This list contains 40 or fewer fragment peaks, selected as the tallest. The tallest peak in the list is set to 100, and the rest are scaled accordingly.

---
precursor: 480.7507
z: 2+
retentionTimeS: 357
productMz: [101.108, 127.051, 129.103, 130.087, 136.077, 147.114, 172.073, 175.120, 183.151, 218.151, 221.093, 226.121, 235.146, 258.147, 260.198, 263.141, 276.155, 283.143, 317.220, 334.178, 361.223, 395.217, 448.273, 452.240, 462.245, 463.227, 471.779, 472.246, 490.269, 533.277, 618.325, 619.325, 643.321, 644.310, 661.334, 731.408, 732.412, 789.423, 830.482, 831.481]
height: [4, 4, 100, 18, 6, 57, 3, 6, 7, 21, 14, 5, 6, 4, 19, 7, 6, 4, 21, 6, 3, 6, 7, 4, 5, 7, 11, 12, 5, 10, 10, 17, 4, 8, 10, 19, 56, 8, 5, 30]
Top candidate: GNKQAWEK [0.99]
Molecular formula: C42H65N13O13; Monoisotopic mass: 959.4825 Da; Matched intensity: 44%; Bond coverage: 6 of 7; Taxon: Acididesulfobacillus acetoxydans; Stretches of unproven order: A5-W6
Matched peaks: 101.108: imm K, 129.103: y1-18, 130.087: y1-17, 147.114: y1, 172.073: b2, 258.147: y2-18, 276.155: y2, 283.143: b3-17, 395.217: y6^2+, 452.240: y7^2+, 533.277: y4, 643.321: y5-18, 644.310: y5-17, 661.334: y5, 789.423: y6
Apparently also in the isolation window: KVIQESVR [z=2] - 175.120: y1, 361.223: y3, 618.325: y5, 731.408: y6, 830.482: y7

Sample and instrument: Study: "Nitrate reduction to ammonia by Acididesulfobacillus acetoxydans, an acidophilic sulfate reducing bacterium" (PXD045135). Species of origin: Acididesulfobacillus acetoxydans. The digest was prepared with trypsin. Precursors were fragmented using HCD; instrument: Orbitrap Exploris 480.